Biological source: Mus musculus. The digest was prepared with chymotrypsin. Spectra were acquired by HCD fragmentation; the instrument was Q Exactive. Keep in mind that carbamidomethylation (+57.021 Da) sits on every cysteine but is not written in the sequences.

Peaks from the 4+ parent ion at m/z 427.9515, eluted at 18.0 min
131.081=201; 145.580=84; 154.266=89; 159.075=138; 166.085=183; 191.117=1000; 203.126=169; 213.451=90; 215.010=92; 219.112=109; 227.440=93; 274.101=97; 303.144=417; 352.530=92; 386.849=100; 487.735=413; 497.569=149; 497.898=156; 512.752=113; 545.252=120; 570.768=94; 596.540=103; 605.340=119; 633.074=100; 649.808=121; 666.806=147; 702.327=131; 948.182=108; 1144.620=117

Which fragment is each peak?
y1 +F (166.09); y2 +H (303.14); y8++ (487.74); y9++ +D (545.25); y11++ +DK (666.81); y12++ +A (702.33); y13+++ +S (497.57); b2 +AF (219.11); a2 (191.12); internal SA-CO (131.08); internal SA (159.08); internal SAD (274.10)

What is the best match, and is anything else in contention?
AFSADKDDREISAHF (firm)

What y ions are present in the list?
y1, y2, y8, y9, y11, y12 and y13.

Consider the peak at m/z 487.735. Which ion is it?
The ion y8++ gives the peak at m/z 487.735; it corresponds to the last 8 residues (DREISAHF), charge 2+.

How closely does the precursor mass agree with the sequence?
The expected m/z is 427.9536, making the error -4.9 ppm.

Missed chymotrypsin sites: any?
Yes, 1: after F2.